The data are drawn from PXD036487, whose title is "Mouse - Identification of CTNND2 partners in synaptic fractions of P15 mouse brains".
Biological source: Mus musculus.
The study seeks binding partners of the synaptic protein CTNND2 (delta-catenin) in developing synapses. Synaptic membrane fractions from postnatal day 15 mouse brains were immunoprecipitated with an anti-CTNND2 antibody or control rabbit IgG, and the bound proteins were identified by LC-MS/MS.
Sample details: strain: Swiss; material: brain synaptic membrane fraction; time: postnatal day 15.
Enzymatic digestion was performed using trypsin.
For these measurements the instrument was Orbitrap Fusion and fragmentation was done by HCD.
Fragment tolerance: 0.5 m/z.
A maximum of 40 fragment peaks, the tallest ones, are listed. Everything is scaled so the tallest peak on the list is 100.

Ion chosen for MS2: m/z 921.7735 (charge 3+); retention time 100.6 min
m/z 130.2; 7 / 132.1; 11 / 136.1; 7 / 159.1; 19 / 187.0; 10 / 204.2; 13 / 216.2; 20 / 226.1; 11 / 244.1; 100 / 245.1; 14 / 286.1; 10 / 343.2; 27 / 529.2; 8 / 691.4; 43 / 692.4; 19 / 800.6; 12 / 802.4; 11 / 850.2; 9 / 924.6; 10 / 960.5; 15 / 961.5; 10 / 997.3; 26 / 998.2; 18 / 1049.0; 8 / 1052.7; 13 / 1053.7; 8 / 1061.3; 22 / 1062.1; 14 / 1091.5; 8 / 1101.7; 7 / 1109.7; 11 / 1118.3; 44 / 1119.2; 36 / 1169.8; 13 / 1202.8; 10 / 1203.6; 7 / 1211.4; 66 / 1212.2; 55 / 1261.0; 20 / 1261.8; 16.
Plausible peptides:
  GWVWNQFFVLEEHMGPDPQYVGK: 0.99
PTMs: none
Chemical formula: C131H179N31O34S
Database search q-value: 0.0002
Organism: Mus musculus
Observed mass: 2762.299 Da
Residues the ladder does not order: G1-W2, L10-H13, G15-D17, P18-V21, G22-K23
Interpreted peaks: 130.2 [y(1)-NH3], 136.1 [imm. Y], 159.1 [imm. W], 204.2 [y(2)], 216.2 [a(2)], 226.1 [b(2)-H2O], 244.1 [b(2)], 286.1 [y(3)-NH3], 343.2 [b(3)], 529.2 [b(4)], 691.4 [y(6)], 692.4 [y(6) isotope], 800.6 [y(14)(2+)], 850.2 [y(15)(2+)], 960.5 [y(9)], 961.5 [y(9) isotope], 997.3 [y(17)(2+)], 1061.3 [y(18)(2+)], 1091.5 [y(10)], 1118.3 [y(19)(2+)], 1211.4 [y(20)(2+)], 1261.0 [y(21)(2+)]